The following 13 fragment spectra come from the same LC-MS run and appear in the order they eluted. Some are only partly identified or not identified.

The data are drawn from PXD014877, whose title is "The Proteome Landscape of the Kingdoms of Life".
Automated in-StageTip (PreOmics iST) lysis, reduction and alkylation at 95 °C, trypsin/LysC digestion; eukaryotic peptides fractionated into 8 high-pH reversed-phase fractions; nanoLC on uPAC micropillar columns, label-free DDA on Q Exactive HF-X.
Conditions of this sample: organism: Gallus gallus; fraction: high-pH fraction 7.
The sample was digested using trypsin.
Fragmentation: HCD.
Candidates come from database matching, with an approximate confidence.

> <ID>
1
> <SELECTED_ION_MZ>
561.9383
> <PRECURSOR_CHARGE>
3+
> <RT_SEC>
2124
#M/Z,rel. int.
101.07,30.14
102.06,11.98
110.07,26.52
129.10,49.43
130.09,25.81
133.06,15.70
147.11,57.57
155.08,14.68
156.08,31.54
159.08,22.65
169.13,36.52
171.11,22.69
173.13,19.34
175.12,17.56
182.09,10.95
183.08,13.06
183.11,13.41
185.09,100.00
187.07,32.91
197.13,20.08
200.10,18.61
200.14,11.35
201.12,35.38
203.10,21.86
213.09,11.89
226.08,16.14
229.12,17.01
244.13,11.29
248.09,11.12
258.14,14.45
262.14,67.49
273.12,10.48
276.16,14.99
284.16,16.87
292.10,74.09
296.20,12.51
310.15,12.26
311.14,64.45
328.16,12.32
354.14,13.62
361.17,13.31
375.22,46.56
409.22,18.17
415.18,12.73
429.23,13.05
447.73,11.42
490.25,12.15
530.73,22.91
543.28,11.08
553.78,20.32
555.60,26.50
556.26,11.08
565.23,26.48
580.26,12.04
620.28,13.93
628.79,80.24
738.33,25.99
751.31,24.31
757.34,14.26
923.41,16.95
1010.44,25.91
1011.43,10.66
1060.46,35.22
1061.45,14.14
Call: QAQVPVSSEHSEGAEK picked at isotope +1
Reliability: 99%
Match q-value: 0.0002
Annotation: a1+ 101.07 | imm(E) 102.06 | imm(H) 110.07 | y1-H2O+ 129.10 | y1-NH3+ 130.09 | y1+ 147.11 | b2-H2O+ 182.09 | b2-NH3+ 183.08 | b2+ 200.10 | y2-H2O+ 258.14 | y2+ 276.16 | PVS internal 284.16 | VPV internal 296.20 | b3-H2O+ 310.15 | b3-NH3+ 311.14 | b3+ 328.16 | SEH internal 354.14 | b4-H2O+ 409.22 | y10++ 530.73 | prec-H2O+++ 555.60 | y11++ 580.26 | y6+ 620.28 | y12++ 628.79 | y7+ 757.34 | y10+ 1060.46

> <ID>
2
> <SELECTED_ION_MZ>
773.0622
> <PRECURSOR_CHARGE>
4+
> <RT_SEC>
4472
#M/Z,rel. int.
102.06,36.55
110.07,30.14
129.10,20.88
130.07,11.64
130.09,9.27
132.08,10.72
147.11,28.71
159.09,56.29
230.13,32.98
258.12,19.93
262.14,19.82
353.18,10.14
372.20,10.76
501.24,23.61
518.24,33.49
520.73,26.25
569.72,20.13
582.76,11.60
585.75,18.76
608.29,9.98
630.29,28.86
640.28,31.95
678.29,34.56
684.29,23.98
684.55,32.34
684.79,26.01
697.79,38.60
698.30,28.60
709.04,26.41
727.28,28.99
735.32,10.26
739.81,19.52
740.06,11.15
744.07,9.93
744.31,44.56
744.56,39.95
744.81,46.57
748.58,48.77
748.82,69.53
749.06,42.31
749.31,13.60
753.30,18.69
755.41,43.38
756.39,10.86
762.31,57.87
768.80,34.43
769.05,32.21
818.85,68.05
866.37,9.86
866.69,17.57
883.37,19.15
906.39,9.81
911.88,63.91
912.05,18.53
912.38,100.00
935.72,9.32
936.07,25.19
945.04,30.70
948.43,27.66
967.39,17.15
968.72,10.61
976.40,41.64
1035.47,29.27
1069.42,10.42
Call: WAHDKFS[Phospho]GEEGEIEDDESGTENREDK
Reliability: 90%
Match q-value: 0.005
Annotation: imm(E) 102.06 | imm(H) 110.07 | y1-H2O+ 129.10 | y1-NH3+ 130.09 | y1+ 147.11 | imm(W) 159.09 | a2+ 230.13 | b2+ 258.12 | y2+ 262.14 | TENR internal 501.24 | y9++ 518.24 | b9-H3PO4++ 520.73 | b9++ 569.72 | y10++ 582.76 | y11++ 640.28 | b12-H3PO4++ 678.29 | y12++ 697.79 | b12++ 727.28 | prec-H3PO4++++ 748.58 | y13-H2O++ 753.30 | y13++ 762.31 | prec-NH3++++ 768.80 | prec-NH3++++ isotope 769.05 | y14++ 818.85 | y15++ 883.37 | y16++ 911.88 | y16++ isotope 912.38 | y8+ 948.43 | y17-H2O++ 967.39 | y17++ 976.40 | y9+ 1035.47 | y19++ 1069.42

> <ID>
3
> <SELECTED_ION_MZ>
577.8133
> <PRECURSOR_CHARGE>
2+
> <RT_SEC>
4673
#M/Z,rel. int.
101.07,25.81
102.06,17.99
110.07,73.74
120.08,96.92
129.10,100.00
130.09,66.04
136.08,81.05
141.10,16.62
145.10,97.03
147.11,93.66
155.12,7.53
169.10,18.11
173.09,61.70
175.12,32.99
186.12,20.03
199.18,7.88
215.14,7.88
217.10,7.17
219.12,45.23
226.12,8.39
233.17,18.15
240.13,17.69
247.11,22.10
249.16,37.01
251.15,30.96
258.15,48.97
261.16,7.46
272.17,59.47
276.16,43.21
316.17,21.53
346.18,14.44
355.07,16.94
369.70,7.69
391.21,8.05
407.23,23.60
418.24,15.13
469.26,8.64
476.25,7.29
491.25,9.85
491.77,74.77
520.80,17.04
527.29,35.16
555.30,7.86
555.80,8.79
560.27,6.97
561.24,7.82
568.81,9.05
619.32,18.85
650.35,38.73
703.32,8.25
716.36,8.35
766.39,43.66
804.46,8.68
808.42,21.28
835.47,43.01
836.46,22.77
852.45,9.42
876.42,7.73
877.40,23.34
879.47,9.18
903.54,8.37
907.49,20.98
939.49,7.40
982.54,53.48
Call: TAFK[Carbamidomethyl]NFIEK
Reliability: 90%
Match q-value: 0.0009
Annotation: imm(E) 102.06 | imm(F) 120.08 | y1-H2O+ 129.10 | y1-NH3+ 130.09 | a2+ 145.10 | y1+ 147.11 | b2+ 173.09 | FI-CO internal 233.17 | y2-H2O+ 258.15 | FI internal 261.16 | y2+ 276.16 | y6++ 418.24 | y7++ 491.77 | y8++ 527.29 | prec-H2O++ 568.81 | b5+ 619.32 | y5+ 650.35 | b6+ 766.39 | y6+ 835.47 | b7+ 879.47 | y7+ 982.54

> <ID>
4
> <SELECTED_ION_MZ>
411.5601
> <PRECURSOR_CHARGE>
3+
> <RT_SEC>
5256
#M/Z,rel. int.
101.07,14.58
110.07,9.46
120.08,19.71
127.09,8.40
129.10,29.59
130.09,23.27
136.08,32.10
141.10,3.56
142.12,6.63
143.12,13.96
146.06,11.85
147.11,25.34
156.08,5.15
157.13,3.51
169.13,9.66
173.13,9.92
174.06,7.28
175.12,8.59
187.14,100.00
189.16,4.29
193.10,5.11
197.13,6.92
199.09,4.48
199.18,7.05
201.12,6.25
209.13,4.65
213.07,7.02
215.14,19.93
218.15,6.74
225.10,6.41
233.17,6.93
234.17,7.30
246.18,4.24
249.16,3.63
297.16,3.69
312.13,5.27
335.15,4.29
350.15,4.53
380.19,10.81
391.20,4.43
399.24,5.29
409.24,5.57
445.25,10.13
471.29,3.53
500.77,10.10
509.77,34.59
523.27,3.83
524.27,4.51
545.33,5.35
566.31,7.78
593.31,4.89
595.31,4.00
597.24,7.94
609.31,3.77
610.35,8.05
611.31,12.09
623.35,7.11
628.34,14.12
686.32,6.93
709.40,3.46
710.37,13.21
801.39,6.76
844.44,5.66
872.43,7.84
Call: TIELRPDW[Trp->Kynurenin]AK
Reliability: 85%
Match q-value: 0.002
Annotation: y1-H2O+ 129.10 | y1-NH3+ 130.09 | y1+ 147.11 | a2+ 187.14 | b2-H2O+ 197.13 | y2-NH3+ 201.12 | b2+ 215.14 | y2+ 218.15 | y3-NH3+ 391.20 | ELR internal 399.24 | y7++ 445.25 | y8-H2O++ 500.77 | y8++ 509.77 | y9++ 566.31

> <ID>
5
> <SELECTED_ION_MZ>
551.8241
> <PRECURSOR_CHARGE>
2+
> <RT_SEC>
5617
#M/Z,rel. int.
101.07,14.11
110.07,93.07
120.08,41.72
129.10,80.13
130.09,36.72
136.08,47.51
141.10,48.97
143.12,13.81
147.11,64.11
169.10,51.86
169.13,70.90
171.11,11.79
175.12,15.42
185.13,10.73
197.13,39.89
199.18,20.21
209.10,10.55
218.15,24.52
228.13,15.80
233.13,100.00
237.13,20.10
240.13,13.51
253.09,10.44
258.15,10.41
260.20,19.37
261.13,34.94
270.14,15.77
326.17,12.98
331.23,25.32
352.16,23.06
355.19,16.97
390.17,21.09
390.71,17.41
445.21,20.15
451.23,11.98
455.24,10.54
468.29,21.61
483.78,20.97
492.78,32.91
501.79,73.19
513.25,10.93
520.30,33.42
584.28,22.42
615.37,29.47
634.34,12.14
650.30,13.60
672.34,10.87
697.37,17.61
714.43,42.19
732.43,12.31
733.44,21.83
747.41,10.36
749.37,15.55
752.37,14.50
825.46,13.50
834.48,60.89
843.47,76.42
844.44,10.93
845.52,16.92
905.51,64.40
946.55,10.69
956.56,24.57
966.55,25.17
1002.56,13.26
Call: VPATSAMLIAK picked at isotope +1
Reliability: 99%
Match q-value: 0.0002
Annotation: y1-H2O+ 129.10 | y1-NH3+ 130.09 | y1+ 147.11 | a2+ 169.13 | b2+ 197.13 | y2+ 218.15 | PAT internal 270.14 | y3+ 331.23 | y10-H2O++ 492.78 | y10++ 501.79 | y8+ 834.48 | y9+ 905.51 | y10+ 1002.56

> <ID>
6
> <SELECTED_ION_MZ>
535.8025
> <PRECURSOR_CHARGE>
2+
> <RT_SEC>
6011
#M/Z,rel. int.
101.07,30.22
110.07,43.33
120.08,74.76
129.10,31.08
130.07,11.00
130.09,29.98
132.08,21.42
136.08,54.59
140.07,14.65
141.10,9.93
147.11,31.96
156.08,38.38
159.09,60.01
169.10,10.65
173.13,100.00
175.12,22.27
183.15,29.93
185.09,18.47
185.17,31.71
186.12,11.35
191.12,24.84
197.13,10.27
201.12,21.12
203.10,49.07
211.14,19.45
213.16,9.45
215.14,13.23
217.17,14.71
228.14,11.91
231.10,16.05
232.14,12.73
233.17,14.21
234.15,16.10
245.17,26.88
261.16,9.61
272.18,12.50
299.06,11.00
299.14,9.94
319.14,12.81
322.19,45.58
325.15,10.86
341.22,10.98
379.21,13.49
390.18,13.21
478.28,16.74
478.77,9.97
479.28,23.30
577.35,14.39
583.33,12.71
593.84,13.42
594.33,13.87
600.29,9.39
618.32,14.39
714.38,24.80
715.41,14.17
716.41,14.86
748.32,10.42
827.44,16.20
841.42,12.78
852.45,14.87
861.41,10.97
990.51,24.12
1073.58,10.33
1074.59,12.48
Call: LVQLQVAYH
Reliability: 60%
Annotation: imm(Q) 101.07 | imm(H) 110.07 | imm(Y) 136.08 | y1+ 156.08 | a2+ 185.17 | b2+ 213.16 | y2+ 319.14 | b3+ 341.22 | y3+ 390.18 | y5-NH3+ 600.29 | y7-NH3+ 841.42

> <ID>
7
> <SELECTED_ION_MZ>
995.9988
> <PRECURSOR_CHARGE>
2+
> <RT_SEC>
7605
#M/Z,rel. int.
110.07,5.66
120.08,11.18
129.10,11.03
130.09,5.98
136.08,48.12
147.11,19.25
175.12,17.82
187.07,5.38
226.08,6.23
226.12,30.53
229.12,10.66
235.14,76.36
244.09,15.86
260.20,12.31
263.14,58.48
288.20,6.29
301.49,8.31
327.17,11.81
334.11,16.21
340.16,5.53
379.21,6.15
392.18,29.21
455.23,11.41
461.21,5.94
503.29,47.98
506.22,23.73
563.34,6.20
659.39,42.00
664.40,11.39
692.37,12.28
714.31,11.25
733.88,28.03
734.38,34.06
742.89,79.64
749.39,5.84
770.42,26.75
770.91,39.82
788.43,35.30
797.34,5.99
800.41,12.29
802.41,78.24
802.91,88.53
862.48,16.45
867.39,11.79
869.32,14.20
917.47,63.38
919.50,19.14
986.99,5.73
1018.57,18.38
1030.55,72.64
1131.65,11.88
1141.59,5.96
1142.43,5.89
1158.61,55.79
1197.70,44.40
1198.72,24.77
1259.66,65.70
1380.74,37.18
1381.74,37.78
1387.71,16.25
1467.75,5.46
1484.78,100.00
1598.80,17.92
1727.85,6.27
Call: YVENPQTQLEEGVSQLR picked at isotope +1
Reliability: 99%
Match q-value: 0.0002
Annotation: imm(Y) 136.08 | y1+ 175.12 | EG internal 187.07 | EN-H2O internal 226.08 | PQ internal 226.12 | VE internal 229.12 | a2+ 235.14 | EN internal 244.09 | b2+ 263.14 | y2+ 288.20 | PQT internal 327.17 | NPQ internal 340.16 | b3+ 392.18 | PQTQ internal 455.23 | y4+ 503.29 | b4+ 506.22 | y6+ 659.39 | b6-NH3+ 714.31 | y13-H2O++ 733.88 | y13-NH3++ 734.38 | y13++ 742.89 | y7-H2O+ 770.42 | y7+ 788.43 | y8+ 917.47 | prec-NH3++ 986.99 | y9+ 1030.55 | y10-NH3+ 1141.59 | y10+ 1158.61 | y11+ 1259.66 | y12+ 1387.71 | y13-NH3+ 1467.75 | y13+ 1484.78 | y14+ 1598.80 | y15+ 1727.85

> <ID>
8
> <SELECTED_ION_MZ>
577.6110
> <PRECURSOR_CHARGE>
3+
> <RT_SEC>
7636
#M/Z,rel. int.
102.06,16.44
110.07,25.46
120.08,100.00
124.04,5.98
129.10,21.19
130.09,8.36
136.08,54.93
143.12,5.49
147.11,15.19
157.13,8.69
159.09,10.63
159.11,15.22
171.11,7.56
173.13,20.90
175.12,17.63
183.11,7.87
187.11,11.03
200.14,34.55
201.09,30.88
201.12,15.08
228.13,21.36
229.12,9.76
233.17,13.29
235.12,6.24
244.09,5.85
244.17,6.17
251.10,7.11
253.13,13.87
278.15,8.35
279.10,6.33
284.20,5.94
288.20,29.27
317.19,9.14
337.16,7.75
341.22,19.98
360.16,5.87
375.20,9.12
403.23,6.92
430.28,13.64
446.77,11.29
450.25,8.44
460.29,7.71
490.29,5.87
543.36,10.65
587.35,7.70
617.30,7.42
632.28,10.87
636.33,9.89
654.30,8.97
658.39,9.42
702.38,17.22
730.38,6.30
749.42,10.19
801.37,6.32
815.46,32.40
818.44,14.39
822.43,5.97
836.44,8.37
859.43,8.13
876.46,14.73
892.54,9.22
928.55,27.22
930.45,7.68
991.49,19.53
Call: KEPFDLEAFYTHPH
Reliability: 85%
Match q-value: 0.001
Annotation: imm(E) 102.06 | imm(H) 110.07 | imm(F) 120.08 | imm(Y) 136.08 | y2-H2O+ 235.12 | y2+ 253.13 | PFD internal 360.16 | b5+ 617.30 | y5+ 654.30 | a6+ 702.38 | b6+ 730.38 | y6+ 801.37 | b7+ 859.43 | b8+ 930.45

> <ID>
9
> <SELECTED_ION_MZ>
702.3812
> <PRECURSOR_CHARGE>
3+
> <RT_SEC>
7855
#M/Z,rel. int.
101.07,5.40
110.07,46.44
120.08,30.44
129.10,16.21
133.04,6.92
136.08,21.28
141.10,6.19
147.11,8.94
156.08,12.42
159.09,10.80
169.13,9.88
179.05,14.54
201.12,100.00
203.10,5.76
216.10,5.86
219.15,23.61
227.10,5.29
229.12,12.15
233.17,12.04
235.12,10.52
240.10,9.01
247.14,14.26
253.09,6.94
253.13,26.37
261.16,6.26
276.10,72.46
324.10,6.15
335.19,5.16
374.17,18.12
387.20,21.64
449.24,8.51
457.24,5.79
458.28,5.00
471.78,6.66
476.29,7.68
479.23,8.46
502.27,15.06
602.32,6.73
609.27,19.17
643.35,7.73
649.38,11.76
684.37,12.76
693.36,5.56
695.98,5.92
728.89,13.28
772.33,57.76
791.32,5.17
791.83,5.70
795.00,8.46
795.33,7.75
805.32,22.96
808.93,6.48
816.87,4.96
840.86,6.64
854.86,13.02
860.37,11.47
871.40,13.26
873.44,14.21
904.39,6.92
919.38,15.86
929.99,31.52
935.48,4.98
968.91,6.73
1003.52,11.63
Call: VGLK[Carbamidomethyl]GHPPVIDGELFNEVK
Reliability: 25%
Not ruled out: VGLKGH[Carbamidomethyl]PPVIDGELFNEVK (prob. 10%)
Localization is not certain.
Annotation for the leading candidate: imm(H) 110.07 | imm(F) 120.08 | a2+ 129.10 | y1+ 147.11 | b4-H2O++ 219.15 | b9++ 471.78 | b6+ 649.38 | y13++ 728.89 | b15++ 808.93 | y8+ 935.48 | y18++ 1003.52

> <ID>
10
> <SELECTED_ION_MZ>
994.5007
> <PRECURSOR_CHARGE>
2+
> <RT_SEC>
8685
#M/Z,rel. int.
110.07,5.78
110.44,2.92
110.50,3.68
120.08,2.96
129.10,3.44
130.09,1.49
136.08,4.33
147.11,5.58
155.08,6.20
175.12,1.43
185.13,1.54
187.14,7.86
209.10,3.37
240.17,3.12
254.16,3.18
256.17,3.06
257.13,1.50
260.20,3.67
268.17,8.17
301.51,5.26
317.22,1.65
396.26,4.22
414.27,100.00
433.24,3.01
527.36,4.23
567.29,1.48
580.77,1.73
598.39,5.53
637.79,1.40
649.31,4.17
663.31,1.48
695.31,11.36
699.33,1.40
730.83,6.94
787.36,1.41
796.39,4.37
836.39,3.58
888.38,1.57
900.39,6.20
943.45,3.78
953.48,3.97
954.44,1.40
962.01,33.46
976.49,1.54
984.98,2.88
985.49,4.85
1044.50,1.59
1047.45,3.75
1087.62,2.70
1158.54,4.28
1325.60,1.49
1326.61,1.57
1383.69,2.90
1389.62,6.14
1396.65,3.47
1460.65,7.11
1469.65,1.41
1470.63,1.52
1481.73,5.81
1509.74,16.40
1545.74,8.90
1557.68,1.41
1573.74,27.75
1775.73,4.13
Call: RPPSEM[Oxidation]ADFLNDAIPGLK picked at isotope +1
Reliability: 99%
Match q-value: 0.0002
Annotation: imm(F) 120.08 | y1-H2O+ 129.10 | y1-NH3+ 130.09 | y1+ 147.11 | PG internal 155.08 | AI internal 185.13 | b2+ 254.16 | y2+ 260.20 | IPG internal 268.17 | y3+ 317.22 | y4-H2O+ 396.26 | y4+ 414.27 | y5+ 527.36 | b5+ 567.29 | b10++ 580.77 | y6+ 598.39 | b11++ 637.79 | b12++ 695.31 | b13++ 730.83 | b14++ 787.36 | b8-CH4SO+ 836.39 | b8+ 900.39 | prec-CH4SO++ 962.01 | prec-H2O++ 984.98 | prec-NH3++ 985.49 | b9+ 1047.45 | y10+ 1087.62 | b12+ 1389.62 | b13-CH4SO+ 1396.65 | b13+ 1460.65 | b14-CH4SO+ 1509.74 | a14+ 1545.74 | b14+ 1573.74

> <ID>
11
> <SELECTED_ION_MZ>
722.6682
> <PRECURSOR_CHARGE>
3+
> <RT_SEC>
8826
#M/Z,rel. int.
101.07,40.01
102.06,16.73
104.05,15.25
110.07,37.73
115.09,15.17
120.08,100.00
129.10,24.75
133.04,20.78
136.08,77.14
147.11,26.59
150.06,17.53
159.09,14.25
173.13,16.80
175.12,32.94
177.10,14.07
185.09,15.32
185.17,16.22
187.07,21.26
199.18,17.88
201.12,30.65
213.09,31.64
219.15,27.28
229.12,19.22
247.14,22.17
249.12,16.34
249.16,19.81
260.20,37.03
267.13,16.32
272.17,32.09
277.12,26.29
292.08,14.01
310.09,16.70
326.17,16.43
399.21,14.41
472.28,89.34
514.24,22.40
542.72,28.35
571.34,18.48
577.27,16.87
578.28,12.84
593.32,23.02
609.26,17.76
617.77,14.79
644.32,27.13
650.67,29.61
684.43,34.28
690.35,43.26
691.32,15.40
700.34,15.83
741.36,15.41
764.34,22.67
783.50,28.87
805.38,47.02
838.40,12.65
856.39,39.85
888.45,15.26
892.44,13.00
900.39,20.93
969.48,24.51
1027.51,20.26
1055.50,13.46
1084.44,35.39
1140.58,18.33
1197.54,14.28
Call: C[Carbamidomethyl]MVK[Carbamidomethyl]TYEDILDNLDSHR
Reliability: 60%
Not ruled out: C[Carbamidomethyl]MVKTYE[Carbamidomethyl]DILDNLDSHR (prob. 5%)
Localization is not certain.
Annotation for the leading candidate: imm(E) 102.06 | imm(M) 104.05 | imm(H) 110.07 | a1+ 133.04 | imm(Y) 136.08 | y1+ 175.12 | b2+ 292.08 | y3+ 399.21 | y4+ 514.24 | b8++ 542.72 | y6+ 741.36 | y7+ 856.39 | y8+ 969.48 | b8+ 1084.44 | b9+ 1197.54

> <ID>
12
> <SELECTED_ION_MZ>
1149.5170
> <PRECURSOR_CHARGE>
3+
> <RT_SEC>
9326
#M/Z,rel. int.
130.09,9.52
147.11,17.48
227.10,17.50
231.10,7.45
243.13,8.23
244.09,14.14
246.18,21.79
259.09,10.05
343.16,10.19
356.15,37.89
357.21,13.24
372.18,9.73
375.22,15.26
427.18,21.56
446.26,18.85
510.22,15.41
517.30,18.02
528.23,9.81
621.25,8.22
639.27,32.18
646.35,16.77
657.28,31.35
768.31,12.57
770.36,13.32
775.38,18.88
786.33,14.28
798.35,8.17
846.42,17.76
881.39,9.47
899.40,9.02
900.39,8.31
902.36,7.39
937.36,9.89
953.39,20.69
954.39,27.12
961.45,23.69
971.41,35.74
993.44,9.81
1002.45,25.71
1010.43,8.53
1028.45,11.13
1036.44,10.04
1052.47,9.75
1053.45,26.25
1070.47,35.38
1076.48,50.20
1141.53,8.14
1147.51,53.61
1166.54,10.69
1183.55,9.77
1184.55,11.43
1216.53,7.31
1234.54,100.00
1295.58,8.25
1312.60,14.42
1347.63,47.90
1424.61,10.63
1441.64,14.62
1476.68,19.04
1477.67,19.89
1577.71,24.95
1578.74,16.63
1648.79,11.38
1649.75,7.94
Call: ENVENAENAVLEEPEEATELSADDAEEAAEVK picked at isotope +2
Reliability: 99%
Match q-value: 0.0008
Annotation: y1-NH3+ 130.09 | y1+ 147.11 | EP internal 227.10 | TE internal 231.10 | LE internal 243.13 | b2+ 244.09 | y2+ 246.18 | EE internal 259.09 | b3+ 343.16 | EEP internal 356.15 | y3-H2O+ 357.21 | LEE internal 372.18 | y3+ 375.22 | PEEA internal 427.18 | y4+ 446.26 | y5+ 517.30 | PEEAT internal 528.23 | b6-H2O+ 639.27 | y6+ 646.35 | b6+ 657.28 | b7-H2O+ 768.31 | y7+ 775.38 | b7+ 786.33 | y8+ 846.42 | b9-H2O+ 953.39 | b9-NH3+ 954.39 | y9+ 961.45 | b9+ 971.41 | y19-H2O++ 993.44 | y19++ 1002.45 | b10-H2O+ 1052.47 | b10-NH3+ 1053.45 | b10+ 1070.47 | y10+ 1076.48 | y11+ 1147.51 | b11-NH3+ 1166.54 | b11+ 1183.55 | b11+ isotope 1184.55 | y12-H2O+ 1216.53 | y12+ 1234.54 | b12-NH3+ 1295.58 | b12+ 1312.60 | y13+ 1347.63 | b13-NH3+ 1424.61 | b13+ 1441.64 | y14+ 1476.68 | y14+ isotope 1477.67 | y15+ 1577.71 | b15-H2O+ 1649.75

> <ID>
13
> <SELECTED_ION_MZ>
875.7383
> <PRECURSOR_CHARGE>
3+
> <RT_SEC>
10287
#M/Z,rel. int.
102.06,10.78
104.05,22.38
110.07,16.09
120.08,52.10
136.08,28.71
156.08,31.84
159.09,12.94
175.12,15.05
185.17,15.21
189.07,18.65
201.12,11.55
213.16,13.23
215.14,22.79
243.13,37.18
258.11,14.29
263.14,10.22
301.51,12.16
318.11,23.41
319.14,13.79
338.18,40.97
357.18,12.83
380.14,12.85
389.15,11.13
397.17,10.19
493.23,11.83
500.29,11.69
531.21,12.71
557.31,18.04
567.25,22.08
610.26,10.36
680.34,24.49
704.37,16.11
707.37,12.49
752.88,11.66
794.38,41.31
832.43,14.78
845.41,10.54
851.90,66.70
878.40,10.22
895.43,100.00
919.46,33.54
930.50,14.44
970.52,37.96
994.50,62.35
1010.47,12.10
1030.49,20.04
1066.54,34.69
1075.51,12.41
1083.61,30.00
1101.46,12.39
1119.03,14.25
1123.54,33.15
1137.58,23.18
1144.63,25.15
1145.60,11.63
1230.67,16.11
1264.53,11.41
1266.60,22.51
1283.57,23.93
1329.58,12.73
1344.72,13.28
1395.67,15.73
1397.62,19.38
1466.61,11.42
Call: MGEASLQDTIIHDGLTDAFYQYH
Reliability: 90%
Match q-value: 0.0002
Annotation: imm(E) 102.06 | imm(M) 104.05 | imm(H) 110.07 | imm(F) 120.08 | imm(Y) 136.08 | y1+ 156.08 | b2+ 189.07 | GEA internal 258.11 | b3+ 318.11 | y2+ 319.14 | LQD internal 357.18 | b4+ 389.15 | y4+ 610.26 | y17-NH3++ 1010.47 | y18++ 1075.51 | y19++ 1119.03 | y11+ 1329.58 | y12+ 1466.61